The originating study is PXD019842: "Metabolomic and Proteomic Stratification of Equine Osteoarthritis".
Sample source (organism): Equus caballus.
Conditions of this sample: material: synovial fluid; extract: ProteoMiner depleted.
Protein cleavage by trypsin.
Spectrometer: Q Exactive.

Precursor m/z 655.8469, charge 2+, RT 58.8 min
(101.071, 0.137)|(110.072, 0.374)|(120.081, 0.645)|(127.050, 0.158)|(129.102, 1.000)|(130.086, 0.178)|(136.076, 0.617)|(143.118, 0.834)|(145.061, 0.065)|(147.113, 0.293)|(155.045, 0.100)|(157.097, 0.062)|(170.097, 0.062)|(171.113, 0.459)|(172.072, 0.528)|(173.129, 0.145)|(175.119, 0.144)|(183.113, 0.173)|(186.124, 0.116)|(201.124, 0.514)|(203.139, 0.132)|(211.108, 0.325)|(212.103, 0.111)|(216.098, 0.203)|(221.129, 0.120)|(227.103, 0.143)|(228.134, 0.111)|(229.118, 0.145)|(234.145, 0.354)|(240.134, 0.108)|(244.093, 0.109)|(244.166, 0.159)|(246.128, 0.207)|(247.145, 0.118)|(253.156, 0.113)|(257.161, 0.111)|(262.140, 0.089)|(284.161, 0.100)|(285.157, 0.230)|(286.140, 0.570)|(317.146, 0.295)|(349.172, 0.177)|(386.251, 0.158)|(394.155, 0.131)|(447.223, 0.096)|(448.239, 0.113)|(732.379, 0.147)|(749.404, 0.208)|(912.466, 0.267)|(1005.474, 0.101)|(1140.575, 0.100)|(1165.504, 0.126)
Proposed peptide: GIDIYSLTVDSK
Match confidence: 99%
Could also be: none found
Bond coverage: 8 of 11; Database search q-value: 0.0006; Neutral mass: 1309.679 Da; Termini: one end was not made by the enzyme; Residues whose order the peaks leave open: G1-I2, S6-T8
Labelled peaks:
147.113 y1+
234.145 y2+
349.172 y3+
448.239 y4+
749.404 y7+
912.466 y8+
1140.575 y10+
171.113 b2+
286.140 b3+
129.102 y1-H2O+
130.086 y1-NH3+
732.379 y7-NH3+
143.118 a2+
136.076 immonium Y